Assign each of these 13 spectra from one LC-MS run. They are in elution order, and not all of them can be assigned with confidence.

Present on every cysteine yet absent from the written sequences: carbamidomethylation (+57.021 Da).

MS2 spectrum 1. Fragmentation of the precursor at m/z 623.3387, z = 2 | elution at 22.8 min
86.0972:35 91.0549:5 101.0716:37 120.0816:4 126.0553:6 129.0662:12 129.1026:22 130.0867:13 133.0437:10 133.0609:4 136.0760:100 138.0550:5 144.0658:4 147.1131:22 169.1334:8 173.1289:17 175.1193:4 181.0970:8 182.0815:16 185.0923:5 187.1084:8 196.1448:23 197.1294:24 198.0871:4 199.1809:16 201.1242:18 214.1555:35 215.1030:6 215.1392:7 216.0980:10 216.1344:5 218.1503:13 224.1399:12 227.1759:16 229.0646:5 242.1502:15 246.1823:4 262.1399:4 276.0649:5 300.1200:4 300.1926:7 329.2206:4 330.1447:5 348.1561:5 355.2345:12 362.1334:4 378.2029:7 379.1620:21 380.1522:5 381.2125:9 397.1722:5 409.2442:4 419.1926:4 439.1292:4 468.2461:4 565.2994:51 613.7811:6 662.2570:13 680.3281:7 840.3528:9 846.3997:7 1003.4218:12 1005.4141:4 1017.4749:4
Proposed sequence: unknown

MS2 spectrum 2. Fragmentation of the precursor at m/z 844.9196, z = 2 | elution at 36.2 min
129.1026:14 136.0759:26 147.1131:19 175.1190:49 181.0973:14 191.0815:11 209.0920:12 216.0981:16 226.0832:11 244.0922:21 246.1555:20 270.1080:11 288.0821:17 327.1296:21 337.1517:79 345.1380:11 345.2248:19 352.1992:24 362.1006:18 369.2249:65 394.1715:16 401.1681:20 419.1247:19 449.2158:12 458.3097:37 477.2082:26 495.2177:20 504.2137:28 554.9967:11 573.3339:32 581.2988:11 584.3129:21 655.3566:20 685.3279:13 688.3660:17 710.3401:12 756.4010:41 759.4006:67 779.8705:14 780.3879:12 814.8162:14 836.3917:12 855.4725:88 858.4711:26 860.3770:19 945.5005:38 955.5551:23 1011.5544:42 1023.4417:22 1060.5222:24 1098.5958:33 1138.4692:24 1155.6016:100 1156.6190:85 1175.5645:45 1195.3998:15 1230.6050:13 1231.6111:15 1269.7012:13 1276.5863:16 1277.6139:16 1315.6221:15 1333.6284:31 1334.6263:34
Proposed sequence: MDDGLGSGVVTASQPPR isolated at M+2
ID confidence: 99%
Peaks accounted for:
- 175.1190: y1
- 288.0821: int DDG
- 352.1992: y3-NH3
- 362.1006: b3
- 369.2249: y3
- 401.1681: int DDGL
- 419.1247: b4
- 584.3129: y5
- 655.3566: y6
- 756.4010: y7
- 855.4725: y8
- 1011.5544: y10
- 1098.5958: y11
- 1155.6016: y12

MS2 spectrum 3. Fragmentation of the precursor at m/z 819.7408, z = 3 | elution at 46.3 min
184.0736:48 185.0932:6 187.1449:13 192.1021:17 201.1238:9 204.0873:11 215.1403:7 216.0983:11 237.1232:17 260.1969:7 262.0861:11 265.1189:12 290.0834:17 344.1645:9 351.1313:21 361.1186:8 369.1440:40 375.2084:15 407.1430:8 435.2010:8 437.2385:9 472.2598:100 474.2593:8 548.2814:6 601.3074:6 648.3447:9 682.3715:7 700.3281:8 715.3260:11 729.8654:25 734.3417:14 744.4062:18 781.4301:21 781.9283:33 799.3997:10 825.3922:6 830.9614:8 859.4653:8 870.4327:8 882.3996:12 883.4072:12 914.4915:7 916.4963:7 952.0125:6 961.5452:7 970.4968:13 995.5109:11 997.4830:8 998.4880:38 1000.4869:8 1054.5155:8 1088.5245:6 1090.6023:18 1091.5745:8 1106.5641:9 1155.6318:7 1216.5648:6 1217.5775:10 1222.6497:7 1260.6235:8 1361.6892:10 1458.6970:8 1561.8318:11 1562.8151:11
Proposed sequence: YTCEANGVPTHAQLTVLEPPMK isolated at M+1
ID confidence: 99%
Peaks accounted for:
- 237.1232: a2
- 265.1189: b2
- 361.1186: int CEA
- 375.2084: y3
- 407.1430: b3-H2O
- 437.2385: int LEPP
- 472.2598: y4
- 601.3074: y5
- 648.3447: int PTHAQL
- 682.3715: y12 2+
- 715.3260: b13 2+
- 781.4301: y14 2+
- 781.9283: y14 2+ iso1
- 830.9614: y15 2+
- 859.4653: y16 2+
- 914.4915: y8
- 916.4963: y17 2+
- 952.0125: y18 2+
- 1155.6318: y10
- 1561.8318: y14

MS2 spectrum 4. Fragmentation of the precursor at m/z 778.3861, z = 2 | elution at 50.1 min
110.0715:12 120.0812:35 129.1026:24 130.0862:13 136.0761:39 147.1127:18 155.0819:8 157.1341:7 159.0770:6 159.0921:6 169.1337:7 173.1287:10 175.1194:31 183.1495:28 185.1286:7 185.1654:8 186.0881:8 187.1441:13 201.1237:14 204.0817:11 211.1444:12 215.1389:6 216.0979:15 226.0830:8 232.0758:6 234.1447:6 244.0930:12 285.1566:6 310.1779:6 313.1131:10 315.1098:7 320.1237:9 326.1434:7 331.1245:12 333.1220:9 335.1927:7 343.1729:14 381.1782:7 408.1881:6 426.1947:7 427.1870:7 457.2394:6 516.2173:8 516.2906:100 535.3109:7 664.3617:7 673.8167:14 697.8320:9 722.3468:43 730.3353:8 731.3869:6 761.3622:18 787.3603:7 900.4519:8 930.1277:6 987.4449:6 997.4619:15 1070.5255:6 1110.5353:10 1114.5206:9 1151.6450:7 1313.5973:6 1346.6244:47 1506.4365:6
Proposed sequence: QDSILSMDESLTSK isolated at M+2
ID confidence: 90%
Peaks accounted for:
- 129.1026: y1-H2O
- 130.0862: y1-NH3
- 147.1127: y1
- 216.0979: a2
- 226.0830: b2-H2O
- 234.1447: y2
- 244.0930: b2
- 313.1131: b3-H2O
- 331.1245: b3
- 335.1927: y3
- 426.1947: b4-H2O
- 427.1870: b4-NH3
- 535.3109: y5
- 761.3622: y7-H2O
- 1110.5353: y10

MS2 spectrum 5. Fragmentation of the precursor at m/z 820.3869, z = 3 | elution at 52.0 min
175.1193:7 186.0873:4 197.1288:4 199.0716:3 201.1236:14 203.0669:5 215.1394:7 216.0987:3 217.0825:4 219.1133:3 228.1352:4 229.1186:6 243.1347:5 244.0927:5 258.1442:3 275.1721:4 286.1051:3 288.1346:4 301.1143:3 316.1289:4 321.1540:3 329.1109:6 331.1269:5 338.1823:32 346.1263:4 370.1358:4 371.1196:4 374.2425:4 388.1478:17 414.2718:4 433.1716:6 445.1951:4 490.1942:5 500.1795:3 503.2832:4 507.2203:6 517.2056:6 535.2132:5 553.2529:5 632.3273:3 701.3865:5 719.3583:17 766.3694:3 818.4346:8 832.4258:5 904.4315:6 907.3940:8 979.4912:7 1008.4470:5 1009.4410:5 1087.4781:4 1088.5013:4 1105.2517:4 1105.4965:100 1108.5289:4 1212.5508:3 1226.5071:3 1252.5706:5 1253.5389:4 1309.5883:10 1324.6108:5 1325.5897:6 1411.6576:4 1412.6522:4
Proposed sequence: ELASEGNGFNINDDYVSEEVQK isolated at M+2
ID confidence: 65%
Other contenders: ELASEGN(deam)GFNINDDYVSEEVQK isolated at M+1 (confidence 20%); none of these (confidence 15%)
Deamidation and a 13C precursor both add about 1 Da.
Peaks accounted for for the first candidate:
- 215.1394: a2
- 243.1347: b2
- 258.1442: y2-NH3
- 275.1721: y2
- 374.2425: y3
- 503.2832: y4
- 632.3273: y5
- 719.3583: y6
- 818.4346: y7
- 1325.5897: y11

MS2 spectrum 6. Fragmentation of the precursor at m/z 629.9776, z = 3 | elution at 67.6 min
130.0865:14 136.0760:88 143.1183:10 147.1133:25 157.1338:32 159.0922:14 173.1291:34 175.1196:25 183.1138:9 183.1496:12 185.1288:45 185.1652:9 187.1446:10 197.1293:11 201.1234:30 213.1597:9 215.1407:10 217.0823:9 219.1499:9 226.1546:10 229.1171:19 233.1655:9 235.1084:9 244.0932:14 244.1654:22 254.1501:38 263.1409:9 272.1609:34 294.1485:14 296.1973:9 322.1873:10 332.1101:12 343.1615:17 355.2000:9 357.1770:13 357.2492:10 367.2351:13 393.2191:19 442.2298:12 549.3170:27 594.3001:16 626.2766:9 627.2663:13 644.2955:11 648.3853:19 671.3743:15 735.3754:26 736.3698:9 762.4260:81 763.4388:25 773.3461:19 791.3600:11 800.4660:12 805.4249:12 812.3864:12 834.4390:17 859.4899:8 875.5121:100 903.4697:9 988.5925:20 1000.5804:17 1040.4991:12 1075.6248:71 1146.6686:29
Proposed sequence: QISEDAFYVVNEVVM(ox)K isolated at M+1
ID confidence: 90%
Peaks accounted for:
- 130.0865: y1-NH3
- 136.0760: imm. Y
- 147.1133: y1
- 294.1485: y2
- 332.1101: int SED
- 343.1615: int VNE
- 393.2191: y3
- 442.2298: int VVNE
- 626.2766: b6-H2O
- 627.2663: b6-NH3
- 644.2955: b6
- 671.3743: y6-CH4SO
- 735.3754: y6
- 773.3461: b7-H2O
- 791.3600: b7
- 834.4390: y7

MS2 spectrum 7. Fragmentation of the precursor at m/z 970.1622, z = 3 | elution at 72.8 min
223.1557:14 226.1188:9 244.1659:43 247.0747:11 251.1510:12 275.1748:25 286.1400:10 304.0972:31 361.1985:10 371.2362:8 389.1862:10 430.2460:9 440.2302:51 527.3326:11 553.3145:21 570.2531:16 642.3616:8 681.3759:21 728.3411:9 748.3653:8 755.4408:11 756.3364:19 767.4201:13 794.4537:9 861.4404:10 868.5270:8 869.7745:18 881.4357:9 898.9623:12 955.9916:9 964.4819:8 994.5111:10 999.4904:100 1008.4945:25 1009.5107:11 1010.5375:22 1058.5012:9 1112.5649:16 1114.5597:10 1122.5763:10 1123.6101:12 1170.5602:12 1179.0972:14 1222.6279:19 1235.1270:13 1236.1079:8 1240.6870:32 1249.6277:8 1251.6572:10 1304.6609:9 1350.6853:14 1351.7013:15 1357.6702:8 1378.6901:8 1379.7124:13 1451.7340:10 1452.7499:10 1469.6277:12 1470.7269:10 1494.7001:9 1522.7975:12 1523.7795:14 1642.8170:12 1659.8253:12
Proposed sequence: (+26)-YIHLQLTDIQYSASHIPQSEQWPK
ID confidence: 80%
Other contenders: none of these (confidence 20%)
Peaks accounted for:
- 223.1557: int IH-CO
- 226.1188: int PQ
- 244.1659: y2
- 251.1510: int IH
- 275.1748: a2
- 430.2460: y3
- 440.2302: b3
- 553.3145: b4
- 570.2531: int PQSEQ
- 681.3759: b5
- 756.3364: int PQSEQW
- 794.4537: b6
- 898.9623: b15 2+
- 964.4819: precursor-NH3 3+
- 999.4904: y8
- 1010.5375: b8
- 1112.5649: y9
- 1114.5597: y19 2+
- 1123.6101: b9
- 1235.1270: y21 2+
- 1249.6277: y10
- 1251.6572: b10
- 1351.7013: y23-NH3 2+
- 1642.8170: b14-NH3
- 1659.8253: b14

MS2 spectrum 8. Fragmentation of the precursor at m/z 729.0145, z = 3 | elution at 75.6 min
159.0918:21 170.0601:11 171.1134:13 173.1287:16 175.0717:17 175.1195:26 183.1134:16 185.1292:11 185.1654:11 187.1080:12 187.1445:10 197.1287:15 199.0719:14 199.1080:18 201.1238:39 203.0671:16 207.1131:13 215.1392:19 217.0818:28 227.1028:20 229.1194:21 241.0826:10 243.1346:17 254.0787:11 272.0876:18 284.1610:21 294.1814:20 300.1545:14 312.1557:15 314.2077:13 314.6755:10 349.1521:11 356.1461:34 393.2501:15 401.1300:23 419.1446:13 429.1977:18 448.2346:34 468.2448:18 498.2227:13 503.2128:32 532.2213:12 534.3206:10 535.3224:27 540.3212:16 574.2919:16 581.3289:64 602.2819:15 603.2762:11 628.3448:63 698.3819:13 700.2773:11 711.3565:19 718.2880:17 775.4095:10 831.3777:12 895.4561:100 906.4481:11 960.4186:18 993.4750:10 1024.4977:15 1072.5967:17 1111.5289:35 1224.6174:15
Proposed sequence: DSSEIDALEISEPEEFVFK isolated at M+1
ID confidence: 99%
Peaks accounted for:
- 175.0717: a2
- 197.1287: y3 2+
- 203.0671: b2
- 272.0876: b3-H2O
- 294.1814: y2
- 300.1545: int IDA
- 356.1461: int EPE
- 393.2501: y3
- 401.1300: b4-H2O
- 419.1446: b4
- 429.1977: int EIDA
- 448.2346: y7 2+
- 503.2128: int PEEF
- 532.2213: b5
- 540.3212: y4
- 602.2819: int PEEFV
- 700.2773: b7-H2O
- 718.2880: b7
- 831.3777: b8
- 895.4561: y7
- 960.4186: b9
- 1024.4977: y8
- 1111.5289: y9
- 1224.6174: y10

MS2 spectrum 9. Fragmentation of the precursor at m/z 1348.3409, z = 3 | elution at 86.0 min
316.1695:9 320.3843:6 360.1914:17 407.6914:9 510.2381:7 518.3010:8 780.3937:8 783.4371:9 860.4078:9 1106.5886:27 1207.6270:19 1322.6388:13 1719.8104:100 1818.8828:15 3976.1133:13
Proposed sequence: MAIPTIGVVDSNSDPAYLTYLVPANDDTPQSTEYLLR isolated at M+3
ID confidence: 55%
Other contenders: none of these (confidence 45%)
Peaks accounted for:
- 316.1695: b3
- 783.4371: b8
- 860.4078: y15 2+
- 1106.5886: y9
- 1207.6270: y10
- 1322.6388: y11
- 1719.8104: y15
- 1818.8828: y16

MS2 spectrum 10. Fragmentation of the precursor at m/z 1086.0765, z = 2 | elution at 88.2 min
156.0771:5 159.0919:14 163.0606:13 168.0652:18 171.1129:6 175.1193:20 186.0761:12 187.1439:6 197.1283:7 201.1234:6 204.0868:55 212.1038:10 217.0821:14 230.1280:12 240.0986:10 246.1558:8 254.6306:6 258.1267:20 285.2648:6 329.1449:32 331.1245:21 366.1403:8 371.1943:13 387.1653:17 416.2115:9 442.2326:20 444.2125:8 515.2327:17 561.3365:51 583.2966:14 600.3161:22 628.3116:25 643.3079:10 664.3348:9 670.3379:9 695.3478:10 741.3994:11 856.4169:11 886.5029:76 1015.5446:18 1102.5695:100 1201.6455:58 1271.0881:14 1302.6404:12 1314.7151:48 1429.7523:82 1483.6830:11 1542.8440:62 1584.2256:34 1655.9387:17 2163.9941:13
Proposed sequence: WAEQLIDLVSEPLDTTIAR isolated at M+1
ID confidence: 99%
Peaks accounted for:
- 159.0919: imm. W
- 175.1193: y1
- 217.0821: int SE
- 230.1280: a2
- 246.1558: y2
- 258.1267: b2
- 329.1449: int AEQ
- 371.1943: int EQL
- 387.1653: b3
- 442.2326: int AEQL
- 515.2327: b4
- 561.3365: y5
- 600.3161: a5
- 628.3116: b5
- 741.3994: b6
- 856.4169: b7
- 886.5029: y8
- 1015.5446: y9
- 1102.5695: y10
- 1201.6455: y11
- 1314.7151: y12
- 1429.7523: y13
- 1542.8440: y14
- 1655.9387: y15

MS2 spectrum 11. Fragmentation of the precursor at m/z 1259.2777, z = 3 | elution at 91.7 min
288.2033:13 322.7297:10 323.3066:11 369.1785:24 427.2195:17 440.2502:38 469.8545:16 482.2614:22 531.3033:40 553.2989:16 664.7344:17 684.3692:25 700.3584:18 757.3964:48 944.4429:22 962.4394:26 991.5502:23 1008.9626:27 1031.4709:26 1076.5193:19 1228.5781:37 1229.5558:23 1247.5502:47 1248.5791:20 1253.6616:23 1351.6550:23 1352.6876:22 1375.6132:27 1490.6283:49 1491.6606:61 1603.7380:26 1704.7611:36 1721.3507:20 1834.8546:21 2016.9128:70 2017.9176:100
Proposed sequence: DLGTIAFEDIPFPTLQPSQTIDQSENCPEGWIR isolated at M+1
ID confidence: 90%
Peaks accounted for:
- 288.2033: y2
- 369.1785: b4-H2O
- 440.2502: int PTLQ
- 482.2614: b5-H2O
- 531.3033: y4
- 553.2989: b6-H2O
- 684.3692: int PFPTLQ
- 700.3584: b7-H2O
- 757.3964: y6
- 944.4429: b9-H2O
- 962.4394: b9
- 1008.9626: y17 2+
- 1031.4709: y8
- 1228.5781: y21 2+
- 1229.5558: y10-H2O
- 1247.5502: y10
- 1375.6132: y11
- 1490.6283: y12
- 1603.7380: y13
- 1704.7611: y14
- 2016.9128: y17
- 2017.9176: y17 iso1

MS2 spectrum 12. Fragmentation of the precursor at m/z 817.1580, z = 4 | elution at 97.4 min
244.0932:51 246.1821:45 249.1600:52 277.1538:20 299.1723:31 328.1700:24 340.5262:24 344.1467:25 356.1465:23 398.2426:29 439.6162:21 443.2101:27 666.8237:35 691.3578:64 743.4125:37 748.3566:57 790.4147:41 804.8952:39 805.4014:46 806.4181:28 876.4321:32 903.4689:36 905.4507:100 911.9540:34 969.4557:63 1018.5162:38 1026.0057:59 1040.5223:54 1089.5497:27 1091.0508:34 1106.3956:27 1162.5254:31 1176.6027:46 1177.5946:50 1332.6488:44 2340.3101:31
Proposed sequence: LQGVLTMVNEELDDVLYYEHNQMANVVK isolated at M+1
ID confidence: 85%
Other contenders: none of these (confidence 15%)
Peaks accounted for:
- 246.1821: y2
- 299.1723: b3
- 344.1467: int LDD
- 398.2426: b4
- 666.8237: y11 2+
- 743.4125: b7
- 748.3566: y12 2+
- 804.8952: y13 2+
- 805.4014: y13 2+ iso1
- 903.4689: y8
- 911.9540: y15 2+
- 969.4557: y16 2+
- 1026.0057: y17 2+
- 1040.5223: y9
- 1332.6488: y11

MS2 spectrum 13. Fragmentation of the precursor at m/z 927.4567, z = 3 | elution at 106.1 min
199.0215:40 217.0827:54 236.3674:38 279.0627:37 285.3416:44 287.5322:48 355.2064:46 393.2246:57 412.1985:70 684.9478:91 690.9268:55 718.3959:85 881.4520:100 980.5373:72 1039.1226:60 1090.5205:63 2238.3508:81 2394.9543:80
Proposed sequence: no peptide assigned

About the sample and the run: The digesting enzyme was trypsin. Fragmentation mode: HCD.